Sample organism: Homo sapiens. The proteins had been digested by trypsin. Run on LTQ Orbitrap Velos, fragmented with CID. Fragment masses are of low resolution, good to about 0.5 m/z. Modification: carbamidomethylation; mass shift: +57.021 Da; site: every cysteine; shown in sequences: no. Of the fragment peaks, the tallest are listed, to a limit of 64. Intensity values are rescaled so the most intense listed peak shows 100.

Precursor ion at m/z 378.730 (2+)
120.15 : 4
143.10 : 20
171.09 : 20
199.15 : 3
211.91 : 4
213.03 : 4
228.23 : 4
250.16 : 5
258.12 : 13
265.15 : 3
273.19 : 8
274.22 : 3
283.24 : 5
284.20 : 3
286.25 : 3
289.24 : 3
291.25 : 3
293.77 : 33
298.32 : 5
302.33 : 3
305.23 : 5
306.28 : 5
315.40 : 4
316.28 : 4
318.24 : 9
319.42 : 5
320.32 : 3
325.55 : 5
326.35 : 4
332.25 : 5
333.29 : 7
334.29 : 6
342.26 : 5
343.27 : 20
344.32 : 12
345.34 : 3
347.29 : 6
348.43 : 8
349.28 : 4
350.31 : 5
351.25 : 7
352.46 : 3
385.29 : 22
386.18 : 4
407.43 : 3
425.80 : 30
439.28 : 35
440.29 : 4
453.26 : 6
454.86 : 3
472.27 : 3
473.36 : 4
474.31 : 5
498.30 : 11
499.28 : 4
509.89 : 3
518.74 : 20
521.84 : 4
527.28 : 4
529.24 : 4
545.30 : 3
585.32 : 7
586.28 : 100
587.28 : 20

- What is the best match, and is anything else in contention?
  GLFGVAGK[+8.0142]
Estimated confidence: 0.98
Other candidates: nothing close

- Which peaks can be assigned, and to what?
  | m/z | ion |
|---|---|
| 120.15 | imm. F |
| 143.10 | a2 |
| 171.09 | b2 |
| 265.15 | y3-H2O |
| 283.24 | y3 |
| 293.77 | y6++ |
| 318.24 | b3 |
| 439.28 | y5 |
| 440.29 | y5 13C |
| 474.31 | b5 |
| 527.28 | b6-H2O |
| 545.30 | b6 |
| 586.28 | y6 |
| 587.28 | y6 13C |

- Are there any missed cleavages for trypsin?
  Missed sites: 0.